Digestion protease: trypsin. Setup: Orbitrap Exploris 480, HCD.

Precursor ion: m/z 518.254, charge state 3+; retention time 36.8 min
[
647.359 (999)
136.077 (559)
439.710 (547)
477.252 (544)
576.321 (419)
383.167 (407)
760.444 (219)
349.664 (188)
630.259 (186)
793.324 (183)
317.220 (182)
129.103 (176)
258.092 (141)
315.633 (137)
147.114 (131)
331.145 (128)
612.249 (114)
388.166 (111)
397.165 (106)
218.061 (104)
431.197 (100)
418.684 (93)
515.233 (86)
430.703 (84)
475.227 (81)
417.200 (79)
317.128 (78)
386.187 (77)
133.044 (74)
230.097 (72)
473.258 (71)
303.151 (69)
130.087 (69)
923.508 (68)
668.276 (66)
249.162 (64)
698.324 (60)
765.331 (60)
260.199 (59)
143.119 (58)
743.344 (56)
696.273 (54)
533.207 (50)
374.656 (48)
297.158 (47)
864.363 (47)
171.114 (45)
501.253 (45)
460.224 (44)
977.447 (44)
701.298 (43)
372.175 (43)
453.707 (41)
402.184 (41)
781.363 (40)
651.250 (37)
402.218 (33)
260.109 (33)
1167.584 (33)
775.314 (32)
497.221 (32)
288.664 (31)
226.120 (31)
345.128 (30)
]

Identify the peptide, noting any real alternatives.
PC[+57.0215]KEDYLAVC[+57.0215]GLK (99%)

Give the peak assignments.
m/z 647.359: y6
m/z 136.077: immonium Y
m/z 477.252: y4
m/z 576.321: y5
m/z 760.444: y7
m/z 630.259: b5
m/z 793.324: b6
m/z 317.220: y3
m/z 129.103: y1-H2O
m/z 258.092: b2
m/z 315.633: b5²⁺
m/z 147.114: y1
m/z 331.145: AVC[+57.0215] internal
m/z 612.249: b5-H2O
m/z 388.166: AVC[+57.0215]G internal
m/z 397.165: b6²⁺
m/z 218.061: C[+57.0215]G internal
m/z 515.233: b4
m/z 317.128: VC[+57.0215]G internal
m/z 386.187: b3
m/z 133.044: immonium C(cam)
m/z 230.097: a2
m/z 130.087: y1-NH3
m/z 923.508: y8
m/z 765.331: a6
m/z 260.199: y2
m/z 143.119: AV-CO internal
m/z 533.207: C[+57.0215]KED internal
m/z 171.114: AV internal
m/z 460.224: y4-NH3
m/z 977.447: b8
m/z 453.707: b7²⁺
m/z 260.109: VC[+57.0215] internal
m/z 1167.584: y10
m/z 775.314: b6-H2O
m/z 497.221: b4-H2O
m/z 288.664: y5²⁺